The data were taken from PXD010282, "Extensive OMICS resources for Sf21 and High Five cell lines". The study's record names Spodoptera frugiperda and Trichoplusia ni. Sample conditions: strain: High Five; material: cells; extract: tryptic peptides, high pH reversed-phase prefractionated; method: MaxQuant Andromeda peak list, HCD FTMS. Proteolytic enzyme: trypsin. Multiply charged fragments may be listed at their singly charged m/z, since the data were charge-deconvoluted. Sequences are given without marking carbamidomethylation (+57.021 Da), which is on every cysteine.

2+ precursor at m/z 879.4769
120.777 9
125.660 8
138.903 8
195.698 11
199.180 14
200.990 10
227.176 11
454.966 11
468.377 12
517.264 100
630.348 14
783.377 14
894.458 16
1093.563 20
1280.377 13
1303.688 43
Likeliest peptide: LLNNPLAQTYLPN(+0.98)SAK [more likely than not]
Neutral mass: 1756.939 Da
Marked peaks:
120.777 9 <none>
125.660 8 <none>
138.903 8 <none>
195.698 11 <none>
199.180 14 <a2>
200.990 10 <none>
227.176 11 <b2>
454.966 11 <none>
468.377 12 <none>
517.264 100 <y5>
630.348 14 <y6>
783.377 14 <none>
894.458 16 <y8>
1093.563 20 <y10>
1280.377 13 <none>
1303.688 43 <y12>